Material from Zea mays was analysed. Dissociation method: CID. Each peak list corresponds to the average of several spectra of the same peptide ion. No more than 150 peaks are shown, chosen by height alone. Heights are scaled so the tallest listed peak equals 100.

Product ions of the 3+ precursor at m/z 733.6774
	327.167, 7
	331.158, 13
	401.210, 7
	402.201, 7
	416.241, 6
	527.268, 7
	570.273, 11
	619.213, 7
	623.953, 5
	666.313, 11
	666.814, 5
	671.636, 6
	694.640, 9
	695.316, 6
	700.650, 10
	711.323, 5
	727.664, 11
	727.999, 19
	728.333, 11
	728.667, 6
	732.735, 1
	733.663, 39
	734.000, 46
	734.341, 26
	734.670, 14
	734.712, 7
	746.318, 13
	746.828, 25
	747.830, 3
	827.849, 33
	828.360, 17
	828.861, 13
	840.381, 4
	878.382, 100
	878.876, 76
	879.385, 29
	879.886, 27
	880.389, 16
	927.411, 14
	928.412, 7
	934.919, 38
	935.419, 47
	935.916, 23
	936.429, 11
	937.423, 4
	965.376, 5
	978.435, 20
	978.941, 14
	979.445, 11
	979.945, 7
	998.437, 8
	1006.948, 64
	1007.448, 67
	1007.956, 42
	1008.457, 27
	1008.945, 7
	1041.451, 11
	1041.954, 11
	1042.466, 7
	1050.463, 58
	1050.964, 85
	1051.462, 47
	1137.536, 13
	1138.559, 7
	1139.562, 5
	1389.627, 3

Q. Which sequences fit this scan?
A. VSGSITYC[Carbamidomethyl]GHPISEFYPER
Certainty: 0.99

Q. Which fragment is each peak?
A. y3 401.21, y5 711.32, y6 840.38, y7 927.41, y9 1137.54, y11++ 666.31, y12++ 746.32, y13++ 827.85, y14++ 878.38, y15++ 934.92, y16++ 978.44, y17++ 1006.95, y17+++ 671.64, y18++ 1050.46, y18+++ 700.65, b4 331.16, y17-NH3++ 998.44, y18-H2O++ 1041.45, b6-H2O 527.27, precursor-H2O+++ 727.66, precursor-NH3+++ 728.00, precursor+++ 733.66, y11++ M+1 666.81, precursor-NH3+++ M+1 728.33, precursor-NH3+++ M+2 728.67, precursor+++ M+1 734.00, precursor+++ M+2 734.34, precursor+++ M+3 734.67, y13++ M+1 828.36, y13++ M+2 828.86, y14++ M+1 878.88, y14++ M+2 879.39, y14++ M+3 879.89, y7 M+1 928.41, y15++ M+1 935.42, y15++ M+2 935.92, y15++ M+3 936.43, y16++ M+1 978.94, y16++ M+2 979.45, y16++ M+3 979.95, y17++ M+1 1007.45, y17++ M+2 1007.96, y17++ M+3 1008.46, y18-H2O++ M+1 1041.95, y18-H2O++ M+2 1042.47, y18++ M+1 1050.96, y18++ M+2 1051.46, y9 M+1 1138.56, y9 M+2 1139.56